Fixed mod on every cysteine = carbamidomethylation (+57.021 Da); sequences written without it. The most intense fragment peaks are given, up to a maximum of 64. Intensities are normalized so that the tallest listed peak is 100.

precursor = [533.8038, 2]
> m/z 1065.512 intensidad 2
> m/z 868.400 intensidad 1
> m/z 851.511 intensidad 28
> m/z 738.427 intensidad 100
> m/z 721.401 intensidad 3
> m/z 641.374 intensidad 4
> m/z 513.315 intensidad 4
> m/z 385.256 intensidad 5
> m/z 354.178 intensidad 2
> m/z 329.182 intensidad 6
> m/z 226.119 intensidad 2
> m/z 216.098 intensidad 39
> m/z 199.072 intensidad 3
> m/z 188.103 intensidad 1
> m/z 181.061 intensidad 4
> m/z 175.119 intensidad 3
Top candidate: SQLPQQPIR (confidence 99%)
Modified residues: none | Chemical formula: C46H79N15O14 | Measured neutral mass: 1065.593 Da | Residues whose order the peaks leave open: S1-Q2, P7-I8
Fragment assignments: 175.12 is y1+, 188.10 is a2+, 199.07 is b2-NH3+, 216.10 is b2+, 226.12 is internal-PQ, 329.18 is b3+, 354.18 is internal-PQQ, 385.26 is y3+, 513.32 is y4+, 641.37 is y5+, 721.40 is y6-NH3+, 738.43 is y6+, 851.51 is y7+

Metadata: Species in the dataset: Spodoptera frugiperda and Trichoplusia ni. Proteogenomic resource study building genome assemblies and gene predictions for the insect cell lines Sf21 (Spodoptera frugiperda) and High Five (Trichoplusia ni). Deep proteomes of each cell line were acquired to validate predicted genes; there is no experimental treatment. The sample: strain: High Five; material: cells; extract: tryptic peptides, high pH reversed-phase prefractionated; method: MaxQuant Andromeda peak list, HCD FTMS. The digest was prepared with trypsin. The software merged each recognised isotope cluster into one peak at charge 1.